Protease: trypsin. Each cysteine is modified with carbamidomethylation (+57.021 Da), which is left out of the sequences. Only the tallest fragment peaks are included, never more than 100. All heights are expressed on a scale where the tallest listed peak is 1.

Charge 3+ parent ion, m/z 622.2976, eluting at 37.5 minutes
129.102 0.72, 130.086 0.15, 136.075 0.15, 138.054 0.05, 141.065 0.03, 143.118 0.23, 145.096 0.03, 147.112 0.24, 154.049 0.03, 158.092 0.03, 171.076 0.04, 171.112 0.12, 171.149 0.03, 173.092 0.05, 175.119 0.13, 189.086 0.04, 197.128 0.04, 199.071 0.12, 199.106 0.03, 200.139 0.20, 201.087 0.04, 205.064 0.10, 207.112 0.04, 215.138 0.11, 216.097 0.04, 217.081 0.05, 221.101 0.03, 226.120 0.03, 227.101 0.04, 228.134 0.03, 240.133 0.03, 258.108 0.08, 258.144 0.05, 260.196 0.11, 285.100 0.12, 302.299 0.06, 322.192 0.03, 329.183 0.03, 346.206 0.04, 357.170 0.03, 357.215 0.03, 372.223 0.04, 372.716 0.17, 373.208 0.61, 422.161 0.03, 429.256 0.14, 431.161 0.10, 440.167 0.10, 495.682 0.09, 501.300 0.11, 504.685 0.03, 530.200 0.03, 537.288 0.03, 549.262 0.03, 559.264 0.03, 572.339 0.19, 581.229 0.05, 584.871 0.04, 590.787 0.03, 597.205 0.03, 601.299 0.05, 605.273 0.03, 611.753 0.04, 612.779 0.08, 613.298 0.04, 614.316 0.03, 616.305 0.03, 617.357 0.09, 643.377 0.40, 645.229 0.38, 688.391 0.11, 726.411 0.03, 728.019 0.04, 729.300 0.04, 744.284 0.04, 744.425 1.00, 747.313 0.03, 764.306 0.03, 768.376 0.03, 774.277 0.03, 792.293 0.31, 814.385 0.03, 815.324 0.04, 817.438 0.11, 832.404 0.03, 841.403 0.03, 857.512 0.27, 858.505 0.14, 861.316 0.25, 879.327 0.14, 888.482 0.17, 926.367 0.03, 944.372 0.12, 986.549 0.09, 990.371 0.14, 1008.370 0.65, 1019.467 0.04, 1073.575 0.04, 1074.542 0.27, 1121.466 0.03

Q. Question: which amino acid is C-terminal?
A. Lysine, symbol K.

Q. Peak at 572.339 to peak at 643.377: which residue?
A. Gap: 71.038 | Match: alanine (A) | Residue mass: 71.037

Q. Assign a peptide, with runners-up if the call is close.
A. HM(ox)TGSDFSEITAAKPEK [99%]

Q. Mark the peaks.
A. 744.425: y7+, 129.102: y1-H2O+, 1008.370: b9+, 373.208: y3+, 643.377: y6+, 645.229: b6+, 792.293: b7+, 857.512: y8+, 861.316: b8-H2O+, 147.112: y1+, 200.139: AK internal, 572.339: y5+, 372.716: y7++, 130.086: y1-NH3+, 990.371: b9-H2O+, 879.327: b8+, 429.256: y8++, 285.100: b2+, 199.071: SE-H2O internal, 944.372: b9-CH4SO+, 501.300: y4+, 215.138: IT internal, 440.167: b8++, 431.161: b8-H2O++, 495.682: b9-H2O++, 986.549: y9+, 173.092: TA internal, 217.081: SE internal, 258.144: y2-H2O+, 581.229: b6-CH4SO+, 227.101: PE internal, 1073.575: y10+, 372.223: TAAK internal, 611.753: b11++, 189.086: SE-CO internal, 197.128: IT-H2O internal, 504.685: b9++, 726.411: y7-H2O+, 199.106: PE-CO internal, 357.215: ITAA internal, 221.101: b2-CH4SO+, 322.192: y6++, 764.306: a7+, 537.288: y10++, 145.096: TA-CO internal, 1121.466: b10+, 774.277: b7-H2O+, 530.200: b5+